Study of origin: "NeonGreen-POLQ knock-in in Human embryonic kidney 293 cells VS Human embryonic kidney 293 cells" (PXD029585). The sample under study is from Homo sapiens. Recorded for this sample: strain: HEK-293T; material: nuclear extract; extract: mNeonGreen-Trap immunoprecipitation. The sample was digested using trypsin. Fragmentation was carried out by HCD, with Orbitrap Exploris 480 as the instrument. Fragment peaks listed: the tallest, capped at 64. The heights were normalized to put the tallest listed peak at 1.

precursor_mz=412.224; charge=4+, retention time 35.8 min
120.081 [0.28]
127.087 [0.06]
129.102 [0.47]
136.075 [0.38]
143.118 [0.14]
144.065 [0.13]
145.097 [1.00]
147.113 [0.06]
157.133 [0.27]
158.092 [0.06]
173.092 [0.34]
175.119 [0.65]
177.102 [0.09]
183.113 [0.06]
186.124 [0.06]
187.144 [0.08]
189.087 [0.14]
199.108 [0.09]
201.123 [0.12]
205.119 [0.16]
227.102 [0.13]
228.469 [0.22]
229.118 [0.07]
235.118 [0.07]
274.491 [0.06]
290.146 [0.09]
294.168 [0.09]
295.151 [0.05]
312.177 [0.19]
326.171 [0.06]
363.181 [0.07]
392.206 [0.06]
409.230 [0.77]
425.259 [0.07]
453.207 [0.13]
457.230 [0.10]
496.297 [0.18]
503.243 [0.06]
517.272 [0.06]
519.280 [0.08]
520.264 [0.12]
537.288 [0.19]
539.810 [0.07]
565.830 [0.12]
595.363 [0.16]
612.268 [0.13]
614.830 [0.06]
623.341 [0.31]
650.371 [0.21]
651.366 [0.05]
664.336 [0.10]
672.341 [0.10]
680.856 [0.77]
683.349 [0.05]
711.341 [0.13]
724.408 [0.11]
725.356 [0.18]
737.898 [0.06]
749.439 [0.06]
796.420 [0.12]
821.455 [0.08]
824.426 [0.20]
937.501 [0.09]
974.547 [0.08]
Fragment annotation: 145.097 [a2], 158.092 [y1-NH3], 173.092 [b2], 175.119 [y1], 201.123 [int(LD-CO)], 205.119 [y3(2+)], 229.118 [int(LD)], 235.118 [int(PH)], 294.168 [y2-H2O], 295.151 [y2-NH3], 312.177 [y2], 392.206 [y3-NH3], 409.230 [y3], 519.280 [y4-H2O], 520.264 [y4-NH3], 537.288 [y4], 565.830 [y9(2+)], 614.830 [y10-NH3(2+)], 623.341 [y10(2+)], 650.371 [y5], 680.856 [y11(2+)], 749.439 [y6], 974.547 [y8]
Best hit: TALDDRPQVLQPHR
Reliability: 99%
Runners-up: none found
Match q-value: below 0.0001 | Protein: Zinc finger and BTB domain-containing protein 21 (ZBTB21, Q9ULJ3) | Protein's organism: Homo sapiens
Likely also present: DTGKTPVEPEVAIHR, 4+, precursor 412.97. Ions: 425.259 [y3], 496.297 [y4], 503.243 [b5], 595.363 [y5], 724.408 [y6]